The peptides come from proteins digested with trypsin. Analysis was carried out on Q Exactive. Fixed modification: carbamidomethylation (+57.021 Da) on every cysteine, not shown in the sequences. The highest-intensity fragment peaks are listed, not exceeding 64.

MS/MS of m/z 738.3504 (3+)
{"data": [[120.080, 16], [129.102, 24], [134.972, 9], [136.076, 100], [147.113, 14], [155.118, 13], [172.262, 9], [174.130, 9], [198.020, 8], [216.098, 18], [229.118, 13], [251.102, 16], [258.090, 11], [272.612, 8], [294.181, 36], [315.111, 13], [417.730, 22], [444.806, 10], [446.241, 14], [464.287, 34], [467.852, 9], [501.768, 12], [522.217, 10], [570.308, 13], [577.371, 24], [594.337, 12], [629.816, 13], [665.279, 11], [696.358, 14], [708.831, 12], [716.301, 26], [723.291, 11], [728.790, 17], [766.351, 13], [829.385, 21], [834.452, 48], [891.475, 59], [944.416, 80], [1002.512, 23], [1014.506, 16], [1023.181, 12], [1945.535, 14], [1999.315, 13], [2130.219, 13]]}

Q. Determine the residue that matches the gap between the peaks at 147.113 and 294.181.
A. The spacing of 147.068 matches phenylalanine (F), whose residue mass is 147.068.

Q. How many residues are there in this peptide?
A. The peptide is 19 residues long.

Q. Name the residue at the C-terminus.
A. K, lysine.

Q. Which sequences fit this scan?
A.
- (+26)-KADSCQLDYSQGPCLGLFK (highly likely)

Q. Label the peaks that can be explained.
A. 147.113 = y1, 294.181 = y2, 464.287 = y4, 577.371 = y5, 834.452 = y7, 417.730 = y7 2+, 891.475 = y8, 446.241 = y8 2+, 155.118 = b1, 716.301 = b6, 829.385 = b7, 944.416 = b8, 129.102 = y1-H2O, 1002.512 = y9-NH3, 216.098 = internal SQ, 229.118 = internal LD, 251.102 = internal YS, 258.090 = internal PC, 315.111 = internal GPC, 120.080 = F immonium, 136.076 = Y immonium